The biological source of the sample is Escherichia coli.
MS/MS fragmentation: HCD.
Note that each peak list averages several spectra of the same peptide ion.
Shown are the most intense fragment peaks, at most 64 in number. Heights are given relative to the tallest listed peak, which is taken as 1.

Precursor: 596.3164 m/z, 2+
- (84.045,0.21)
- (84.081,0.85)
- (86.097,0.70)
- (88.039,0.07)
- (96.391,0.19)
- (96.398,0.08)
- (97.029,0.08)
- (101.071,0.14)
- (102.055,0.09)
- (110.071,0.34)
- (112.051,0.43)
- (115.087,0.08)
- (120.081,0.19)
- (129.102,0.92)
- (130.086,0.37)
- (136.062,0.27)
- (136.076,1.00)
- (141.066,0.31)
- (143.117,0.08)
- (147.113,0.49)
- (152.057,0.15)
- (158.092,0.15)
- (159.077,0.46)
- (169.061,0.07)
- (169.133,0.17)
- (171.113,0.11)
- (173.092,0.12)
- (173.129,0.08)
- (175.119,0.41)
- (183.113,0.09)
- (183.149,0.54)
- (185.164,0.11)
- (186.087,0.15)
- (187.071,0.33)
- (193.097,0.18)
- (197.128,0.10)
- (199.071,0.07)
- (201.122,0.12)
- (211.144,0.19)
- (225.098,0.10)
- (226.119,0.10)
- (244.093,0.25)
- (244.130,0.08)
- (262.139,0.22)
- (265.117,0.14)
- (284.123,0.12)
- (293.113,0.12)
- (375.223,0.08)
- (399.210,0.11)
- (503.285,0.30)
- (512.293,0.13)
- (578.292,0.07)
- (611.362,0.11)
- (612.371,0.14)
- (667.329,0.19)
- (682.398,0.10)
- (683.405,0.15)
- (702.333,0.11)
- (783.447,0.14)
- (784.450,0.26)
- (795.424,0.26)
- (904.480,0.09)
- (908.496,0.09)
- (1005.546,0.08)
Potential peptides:
1) ADPIKYEIDK (99%)
Modified residues: none | Molecular formula: C54H86N12O18 | Backbone bonds with an ion: 7 of 9 | Organism: Escherichia coli | Residues the ladder does not order: A1-D2, Y6-E7
What each peak is:
| m/z | ion |
|---|---|
| 147.113 | y1 +K |
| 262.139 | y2 +D |
| 375.223 | y3 +I |
| 667.329 | y5 +YE |
| 795.424 | y6 +K |
| 503.285 | y8^2 +PI |
| 187.071 | b2 +AD |
| 284.123 | b3 +P |
| 129.102 | y1-18 |
| 130.086 | y1-17 |
| 244.130 | y2-18 |
| 169.061 | b2-18 |
| 159.077 | a2 |
| 84.045 | immonium E-18 |
| 84.081 | immonium K-17 |
| 86.097 | immonium L/I |
| 88.039 | immonium D |
| 102.055 | immonium E |
| 136.076 | immonium Y |